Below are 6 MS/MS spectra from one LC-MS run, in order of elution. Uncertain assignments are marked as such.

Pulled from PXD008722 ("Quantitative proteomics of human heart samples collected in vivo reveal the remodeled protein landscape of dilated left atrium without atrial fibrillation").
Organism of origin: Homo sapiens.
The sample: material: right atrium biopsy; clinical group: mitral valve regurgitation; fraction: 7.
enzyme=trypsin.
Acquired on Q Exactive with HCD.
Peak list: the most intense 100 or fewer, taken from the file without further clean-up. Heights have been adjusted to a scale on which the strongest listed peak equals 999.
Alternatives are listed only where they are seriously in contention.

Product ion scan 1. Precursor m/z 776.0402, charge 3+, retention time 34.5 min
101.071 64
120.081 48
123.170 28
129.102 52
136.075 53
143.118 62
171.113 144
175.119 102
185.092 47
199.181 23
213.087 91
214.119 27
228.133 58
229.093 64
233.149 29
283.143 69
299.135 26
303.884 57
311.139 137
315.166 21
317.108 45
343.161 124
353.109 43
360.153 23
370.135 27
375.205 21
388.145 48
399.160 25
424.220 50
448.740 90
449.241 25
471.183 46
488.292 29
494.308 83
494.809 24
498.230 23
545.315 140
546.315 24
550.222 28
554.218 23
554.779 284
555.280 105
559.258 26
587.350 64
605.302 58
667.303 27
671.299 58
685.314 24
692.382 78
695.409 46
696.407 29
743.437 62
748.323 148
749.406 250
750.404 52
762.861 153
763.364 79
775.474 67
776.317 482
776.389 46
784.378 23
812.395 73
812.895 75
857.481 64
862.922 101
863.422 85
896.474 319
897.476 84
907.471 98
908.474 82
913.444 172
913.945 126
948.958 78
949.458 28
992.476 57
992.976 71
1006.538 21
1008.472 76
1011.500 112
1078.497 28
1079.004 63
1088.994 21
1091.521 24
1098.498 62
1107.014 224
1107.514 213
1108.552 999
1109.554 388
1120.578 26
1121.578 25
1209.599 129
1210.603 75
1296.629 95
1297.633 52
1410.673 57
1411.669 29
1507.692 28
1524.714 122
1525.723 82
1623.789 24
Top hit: no confident match
Neutral mass: 2325.099 Da

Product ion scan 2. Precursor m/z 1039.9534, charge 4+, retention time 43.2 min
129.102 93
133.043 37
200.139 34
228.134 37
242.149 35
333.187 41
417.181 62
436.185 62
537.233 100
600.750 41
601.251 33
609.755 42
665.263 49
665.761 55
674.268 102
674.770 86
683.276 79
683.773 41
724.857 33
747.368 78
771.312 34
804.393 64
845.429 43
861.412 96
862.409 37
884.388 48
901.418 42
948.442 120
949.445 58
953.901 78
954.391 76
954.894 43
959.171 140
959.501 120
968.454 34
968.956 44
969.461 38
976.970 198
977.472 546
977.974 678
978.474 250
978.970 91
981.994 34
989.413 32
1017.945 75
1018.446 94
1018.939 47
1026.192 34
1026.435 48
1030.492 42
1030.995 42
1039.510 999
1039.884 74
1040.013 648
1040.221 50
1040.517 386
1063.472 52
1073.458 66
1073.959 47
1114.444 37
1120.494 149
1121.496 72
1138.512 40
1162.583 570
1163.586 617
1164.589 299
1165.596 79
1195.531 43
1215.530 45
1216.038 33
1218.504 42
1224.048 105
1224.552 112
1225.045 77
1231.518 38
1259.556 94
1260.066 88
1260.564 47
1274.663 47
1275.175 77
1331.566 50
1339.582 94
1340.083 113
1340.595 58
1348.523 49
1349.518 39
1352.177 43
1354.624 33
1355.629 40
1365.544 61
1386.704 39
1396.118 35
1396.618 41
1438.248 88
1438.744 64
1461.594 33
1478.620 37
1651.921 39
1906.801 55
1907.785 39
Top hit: QLYDHMIDDSM[+15.9949]IC[+57.0215]AGNLQKPGQDTC[+57.0215]QGDSGGPLTC[+57.0215]EK isolated at M+1 (almost certain)
Molecular formula: C168H267N49O64S5
Intensity explained: 32%
Protein: Factor VII-activating protease (HABP2, Q14520)
Neutral mass: 4155.784 Da (M+1 peak)
Stretches of unproven order: Q1-L2, Y3-I7, D8-S10, L17-Q18, P20-Q26, P32-L33, C35-K37
Fragment annotation: 1120.49 (y11); 948.44 (y9); 1340.08 (y25++ M+1); 1224.55 (y23++ M+1); 1224.05 (y23++); 674.27 (b11-H2O++); 537.23 (y4); 861.41 (y8); 1339.58 (y25++); 1259.56 (y24++); 1018.45 (y19++ M+1); 129.10 (y1-H2O); 1260.07 (y24++ M+1); 674.77 (b11-H2O++ M+1); 683.28 (b11++); 747.37 (y6); 953.90 (y18++); 1225.05 (y23++ M+2); 1017.95 (y19++); 1121.50 (y11 M+1); 1073.46 (y20-NH3++); 804.39 (y7); 436.19 (y3); 1365.54 (b11); 949.45 (y9 M+1); 1340.60 (y25++ M+2); 1906.80 (y18); 1063.47 (y10); 1348.52 (b11-NH3); 884.39 (b7-NH3); 1260.56 (y24++ M+2); 1018.94 (y19++ M+2); 1073.96 (y20-NH3++ M+1); 1215.53 (y23-NH3++); 1195.53 (y22++); 1218.50 (b10); 901.42 (b7); 609.76 (b10++); 600.75 (b10-H2O++); 1396.62 (y26++ M+1); 683.77 (b11++ M+1); 1138.51 (y21++); 1349.52 (b11-NH3 M+1); 1231.52 (y12-NH3); 133.04 (imm. C(cam)); 1478.62 (b12); 1114.44 (b9-NH3); 862.41 (y8 M+1); 242.15 (b2); 1396.12 (y26++); 771.31 (b6-NH3); 1216.04 (y23-NH3++ M+1); 1461.59 (b12-NH3); 601.25 (b10-H2O++ M+1)

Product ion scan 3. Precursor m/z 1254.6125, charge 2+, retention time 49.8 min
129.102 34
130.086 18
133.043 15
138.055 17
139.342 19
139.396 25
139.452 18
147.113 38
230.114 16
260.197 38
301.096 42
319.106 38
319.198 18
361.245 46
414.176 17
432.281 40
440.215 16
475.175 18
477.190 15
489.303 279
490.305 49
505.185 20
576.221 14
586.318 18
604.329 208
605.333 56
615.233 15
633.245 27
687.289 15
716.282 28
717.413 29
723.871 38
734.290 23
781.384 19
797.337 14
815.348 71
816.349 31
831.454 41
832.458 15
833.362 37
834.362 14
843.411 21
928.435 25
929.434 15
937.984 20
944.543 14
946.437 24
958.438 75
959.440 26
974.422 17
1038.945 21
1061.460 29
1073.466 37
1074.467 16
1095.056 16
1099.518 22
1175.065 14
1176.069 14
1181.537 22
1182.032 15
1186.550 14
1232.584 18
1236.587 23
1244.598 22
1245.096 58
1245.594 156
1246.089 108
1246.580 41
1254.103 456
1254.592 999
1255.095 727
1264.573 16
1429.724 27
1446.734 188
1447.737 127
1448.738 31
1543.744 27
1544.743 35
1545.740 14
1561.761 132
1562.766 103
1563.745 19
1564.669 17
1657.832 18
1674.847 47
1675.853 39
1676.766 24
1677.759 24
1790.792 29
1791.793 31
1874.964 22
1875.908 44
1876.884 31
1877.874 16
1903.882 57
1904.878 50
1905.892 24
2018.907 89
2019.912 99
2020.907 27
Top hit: GTC[+57.0215]WQTVIDGRC[+57.0215]EININ[+0.9840]GATLK isolated at M+1 (highly likely)
Molecular formula: C105H171N31O36S2
Intensity explained: 59%
Protein: Fibrillin-1 (FBN1, P35555)
Neutral mass: 2507.210 Da (M+1 peak)
Stretches of unproven order: G1-T2, G10-E13
Fragment annotation: 1254.10 (prec++); 489.30 (y5); 604.33 (y6); 1446.73 (y13); 1245.59 (prec-NH3++); 1561.76 (y14); 1447.74 (y13 M+1); 1246.09 (prec-NH3++ M+1); 1562.77 (y14 M+1); 2019.91 (b17 M+1); 2018.91 (b17); 815.35 (b7-H2O); 1245.10 (prec-H2O++); 1903.88 (b16); 605.33 (y6 M+1); 1904.88 (b16 M+1); 490.31 (y5 M+1); 1674.85 (y15); 361.25 (y3); 301.10 (b3-H2O); 1246.58 (prec-NH3++ M+2); 831.45 (y8); 432.28 (y4); 1675.85 (y15 M+1); 319.11 (b3); 147.11 (y1); 723.87 (y13++); 260.20 (y2); 833.36 (b7); 1544.74 (y14-NH3); 129.10 (y1-H2O); 816.35 (b7-H2O M+1); 1791.79 (b15 M+1); 1448.74 (y13 M+2); 1790.79 (b15); 717.41 (y7); 716.28 (b6-H2O); 2020.91 (b17 M+2); 1543.74 (y14-H2O); 633.25 (b5); 928.44 (b8-H2O); 946.44 (b8); 1905.89 (b16 M+2); 734.29 (b6); 1874.96 (y17); 505.19 (b4); 937.98 (y17++); 781.38 (y14++); 586.32 (y6-H2O); 130.09 (y1-NH3); 475.18 (internal-C[+57.0215]WQ); 1657.83 (y15-NH3); 230.11 (internal-QT); 1095.06 (y19++); 929.43 (b8-H2O M+1); 133.04 (imm. C(cam)); 477.19 (a4); 832.46 (y8 M+1); 615.23 (b5-H2O); 576.22 (internal-TC[+57.0215]WQ); 834.36 (b7 M+1); 1175.07 (y20++); 944.54 (y9); 1545.74 (y14-NH3 M+1)

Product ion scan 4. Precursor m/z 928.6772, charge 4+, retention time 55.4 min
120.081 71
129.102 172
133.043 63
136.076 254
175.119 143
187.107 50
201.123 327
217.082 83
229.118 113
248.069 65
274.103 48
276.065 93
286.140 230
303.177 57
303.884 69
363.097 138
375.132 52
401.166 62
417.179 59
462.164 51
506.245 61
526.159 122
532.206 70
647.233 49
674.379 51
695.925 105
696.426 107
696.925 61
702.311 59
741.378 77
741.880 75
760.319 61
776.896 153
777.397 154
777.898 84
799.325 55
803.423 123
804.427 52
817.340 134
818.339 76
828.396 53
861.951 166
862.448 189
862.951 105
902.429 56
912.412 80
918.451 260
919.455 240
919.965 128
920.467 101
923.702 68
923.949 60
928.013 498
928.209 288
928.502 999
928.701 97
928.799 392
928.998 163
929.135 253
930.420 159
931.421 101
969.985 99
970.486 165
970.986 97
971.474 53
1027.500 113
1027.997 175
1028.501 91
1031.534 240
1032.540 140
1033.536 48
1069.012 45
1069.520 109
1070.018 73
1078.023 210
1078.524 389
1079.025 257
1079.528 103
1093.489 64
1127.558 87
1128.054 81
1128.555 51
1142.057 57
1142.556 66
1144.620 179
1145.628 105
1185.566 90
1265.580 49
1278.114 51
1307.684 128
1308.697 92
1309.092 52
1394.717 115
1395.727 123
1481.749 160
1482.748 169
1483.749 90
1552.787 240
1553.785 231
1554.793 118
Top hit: DLGMDDLGIYSC[+57.0215]DVTDTDGIASSYLIDEEELKR isolated at M+3 (almost certain)
Molecular formula: C156H246N38O62S2
Intensity explained: 67%
Protein: Myomesin-1 (MYOM1, P52179)
Neutral mass: 3710.680 Da (M+3 peak)
Stretches of unproven order: D1-L2, S11-D13, T17-D18, G19-I20, E29-K32
Fragment annotation: 1078.52 (y19++ M+1); 201.12 (a2); 918.45 (y7); 1079.03 (y19++ M+2); 136.08 (imm. Y); 919.46 (y7 M+1); 1552.79 (y13); 1031.53 (y8); 1553.79 (y13 M+1); 286.14 (b3); 1078.02 (y19++); 862.45 (y15++ M+1); 1144.62 (y9); 1028.00 (y18++ M+1); 1482.75 (y12 M+1); 861.95 (y15++); 970.49 (y17++ M+1); 1481.75 (y12); 930.42 (b9); 777.40 (y13++ M+1); 776.90 (y13++); 175.12 (y1); 1032.54 (y8 M+1); 363.10 (internal-SC[+57.0215]D); 817.34 (b8); 1307.68 (y10); 803.42 (y6); 1395.73 (y11 M+1); 526.16 (internal-YSC[+57.0215]D); 1554.79 (y13 M+2); 1394.72 (y11); 229.12 (b2); 1027.50 (y18++); 1069.52 (y19-NH3++); 1145.63 (y9 M+1); 862.95 (y15++ M+2); 1079.53 (y19++ M+3); 931.42 (b9 M+1); 969.99 (y17++); 970.99 (y17++ M+2); 276.07 (internal-C[+57.0215]D); 1308.70 (y10 M+1); 1028.50 (y18++ M+2); 1483.75 (y12 M+2); 1127.56 (y20++); 777.90 (y13++ M+2); 217.08 (internal-TD); 1128.05 (y20++ M+1); 912.41 (b9-H2O); 741.38 (y12++); 818.34 (b8 M+1); 741.88 (y12++ M+1); 1070.02 (y19-NH3++ M+1); 532.21 (b5); 248.07 (internal-SC[+57.0215]); 1093.49 (b10); 133.04 (imm. C(cam)); 401.17 (internal-DDLG); 760.32 (b7); 417.18 (b4); 902.43 (a9); 799.33 (b8-H2O); 375.13 (internal-C[+57.0215]DV); 804.43 (y6 M+1); 1128.56 (y20++ M+2); 674.38 (y5); 462.16 (internal-SC[+57.0215]DV); 647.23 (b6); 274.10 (internal-TDG); 1033.54 (y8 M+2); 1069.01 (y19-H2O++)

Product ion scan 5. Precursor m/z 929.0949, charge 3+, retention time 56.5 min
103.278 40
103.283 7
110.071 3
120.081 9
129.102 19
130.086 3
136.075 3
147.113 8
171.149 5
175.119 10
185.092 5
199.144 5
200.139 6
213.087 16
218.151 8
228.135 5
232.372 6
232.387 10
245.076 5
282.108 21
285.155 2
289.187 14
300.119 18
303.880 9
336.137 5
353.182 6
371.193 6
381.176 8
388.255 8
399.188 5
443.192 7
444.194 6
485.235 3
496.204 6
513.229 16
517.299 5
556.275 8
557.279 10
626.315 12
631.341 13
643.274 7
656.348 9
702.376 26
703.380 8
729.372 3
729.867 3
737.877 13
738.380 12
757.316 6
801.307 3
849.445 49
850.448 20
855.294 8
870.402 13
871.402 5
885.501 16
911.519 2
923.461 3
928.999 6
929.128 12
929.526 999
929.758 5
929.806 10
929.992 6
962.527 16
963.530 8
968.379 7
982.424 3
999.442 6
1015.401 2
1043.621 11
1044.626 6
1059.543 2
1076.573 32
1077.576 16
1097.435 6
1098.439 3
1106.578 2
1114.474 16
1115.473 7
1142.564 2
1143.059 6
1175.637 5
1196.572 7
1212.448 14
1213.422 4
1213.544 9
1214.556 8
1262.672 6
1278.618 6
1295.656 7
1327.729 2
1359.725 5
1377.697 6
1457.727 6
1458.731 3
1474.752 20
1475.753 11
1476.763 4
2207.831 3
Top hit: VVDES[+79.9663]MNLEDVPDSVNLFANEVAAK (highly likely)
Molecular formula: C116H186N29O46PS
Precursor mass error: +2.3 ppm
Intensity explained: 31%
Protein: A-kinase anchor protein SPHKAP (SPHKAP, Q2M3C7)
Neutral mass: 2784.263 Da
Stretches of unproven order: D3-N7, E9-D10
Fragment annotation: 849.45 (y8); 1076.57 (y10); 702.38 (y7); 282.11 (internal-PDS-H2O); 850.45 (y8 M+1); 1474.75 (y14); 129.10 (y1-H2O); 300.12 (internal-PDS); 1114.47 (b10-H3PO4); 1077.58 (y10 M+1); 213.09 (internal-PD); 962.53 (y9); 513.23 (internal-PDSVN); 1212.45 (b10); 289.19 (y3); 631.34 (y6); 737.88 (y14++); 870.40 (b8-H3PO4); 738.38 (y14++ M+1); 626.32 (internal-PDSVNL); 1475.75 (y14 M+1); 120.08 (imm. F); 1213.54 (b11-H3PO4); 1214.56 (b11-H3PO4 M+1); 218.15 (y2); 855.29 (b7); 963.53 (y9 M+1); 388.26 (y4); 703.38 (y7 M+1); 147.11 (y1); 1115.47 (b10-H3PO4 M+1); 643.27 (b6-H3PO4); 968.38 (b8); 757.32 (b7-H3PO4); 1262.67 (y12); 999.44 (b9-H3PO4); 1457.73 (y14-NH3); 1377.70 (y13); 371.19 (internal-EVAA); 200.14 (y2-H2O); 399.19 (internal-VPDS); 199.14 (b2); 1175.64 (y11); 171.15 (a2); 185.09 (internal-PD-CO); 228.14 (internal-NL); 871.40 (b8-H3PO4 M+1); 245.08 (internal-DE); 517.30 (y5); 1476.76 (y14 M+2); 130.09 (y1-NH3); 729.37 (y14-NH3++); 1458.73 (y14-NH3 M+1); 729.87 (y14-NH3++ M+1); 1059.54 (y10-NH3)

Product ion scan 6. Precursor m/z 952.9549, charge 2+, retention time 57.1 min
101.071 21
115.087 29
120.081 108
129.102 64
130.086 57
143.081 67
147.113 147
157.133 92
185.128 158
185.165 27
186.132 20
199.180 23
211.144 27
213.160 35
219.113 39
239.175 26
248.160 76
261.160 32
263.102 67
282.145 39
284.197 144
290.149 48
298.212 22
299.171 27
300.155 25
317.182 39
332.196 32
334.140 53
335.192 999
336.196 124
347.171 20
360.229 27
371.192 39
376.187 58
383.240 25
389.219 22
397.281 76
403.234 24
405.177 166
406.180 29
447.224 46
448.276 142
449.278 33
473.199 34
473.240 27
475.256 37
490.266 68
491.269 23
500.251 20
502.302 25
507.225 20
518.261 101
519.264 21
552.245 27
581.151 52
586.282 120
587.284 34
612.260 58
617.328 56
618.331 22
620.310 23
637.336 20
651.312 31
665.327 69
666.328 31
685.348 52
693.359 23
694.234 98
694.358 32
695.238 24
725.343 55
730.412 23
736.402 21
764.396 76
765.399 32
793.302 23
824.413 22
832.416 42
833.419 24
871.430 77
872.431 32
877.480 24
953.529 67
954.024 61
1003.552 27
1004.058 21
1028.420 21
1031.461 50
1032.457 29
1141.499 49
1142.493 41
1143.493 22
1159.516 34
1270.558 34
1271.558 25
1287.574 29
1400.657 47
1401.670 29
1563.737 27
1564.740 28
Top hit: AAFDIFVLGAEDGC[+47.9847]ISTK (more likely than not)
Neutral mass: 1903.895 Da
Fragment annotation: 335.19 (y3); 405.18 (b4); 147.11 (y1); 448.28 (y4); 336.20 (y3 M+1); 120.08 (imm. F); 518.26 (b5); 248.16 (y2); 764.40 (b7); 665.33 (b6); 490.27 (a5); 143.08 (b2); 263.10 (internal-FD); 129.10 (y1-H2O); 376.19 (internal-FDI); 130.09 (y1-NH3); 334.14 (internal-AFD); 1141.50 (y11); 290.15 (b3); 447.22 (internal-AFDI); 1142.49 (y11 M+1); 317.18 (y3-H2O); 371.19 (internal-LGAE); 219.11 (internal-AF); 475.26 (internal-DIFV); 213.16 (internal-VL); 449.28 (y4 M+1); 765.40 (b7 M+1); 261.16 (internal-IF); 666.33 (b6 M+1); 115.09 (a2); 406.18 (b4 M+1); 360.23 (internal-IFV); 185.17 (internal-VL-CO); 877.48 (b8); 491.27 (a5 M+1); 1143.49 (y11 M+2); 736.40 (a7); 519.26 (b5 M+1); 1028.42 (y10); 500.25 (b5-H2O); 637.34 (a6)